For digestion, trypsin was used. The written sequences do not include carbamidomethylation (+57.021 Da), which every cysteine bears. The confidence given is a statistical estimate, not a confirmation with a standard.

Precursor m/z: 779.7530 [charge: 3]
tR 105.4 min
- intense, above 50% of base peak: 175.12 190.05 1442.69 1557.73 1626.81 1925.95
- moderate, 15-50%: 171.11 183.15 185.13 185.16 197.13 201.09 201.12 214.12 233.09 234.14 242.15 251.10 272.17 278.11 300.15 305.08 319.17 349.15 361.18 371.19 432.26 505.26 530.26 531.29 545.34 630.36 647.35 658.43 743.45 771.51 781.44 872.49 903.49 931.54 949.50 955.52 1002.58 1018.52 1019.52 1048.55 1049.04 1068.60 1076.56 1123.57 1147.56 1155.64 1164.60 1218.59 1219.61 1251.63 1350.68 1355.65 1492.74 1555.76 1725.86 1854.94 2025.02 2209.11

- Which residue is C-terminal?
  K, that is, lysine.

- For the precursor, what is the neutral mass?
  2336.237 Da, i.e. (m/z − 1.00728) × 3.

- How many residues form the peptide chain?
  Peptide length = 22 residues.

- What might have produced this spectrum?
  KLAVAEVALSHAEDRIEAAESK - almost certain

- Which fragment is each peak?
  y(2) (234.14), internal-AVA (242.15), internal-VAE (300.15), internal-AVAE (371.19), y(5) (505.26), y(8) (903.49), y(9) (1018.52), y(20)²⁺ (1048.55), y(10) (1147.56), y(11) (1218.59), y(12) (1355.65), y(13) (1442.69), y(14) (1555.76), y(15) (1626.81), y(16) (1725.86), y(17) (1854.94), y(18) (1925.95), y(19) (2025.02), y(21) (2209.11)

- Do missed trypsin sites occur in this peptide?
  Cleavage was missed after K1 and R15, for a total of 2.

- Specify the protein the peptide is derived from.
  Tropomyosin-2 (A0A3Q0KE08), residues 371 to 392 (not unique: other genes encoding it, 1).

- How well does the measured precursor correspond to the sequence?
  Computed m/z 779.7518, giving +1.5 ppm error.

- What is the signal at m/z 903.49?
  The annotation at m/z 903.49 is y(8), which stands for the last 8 residues (RIEAAESK), charge 1+.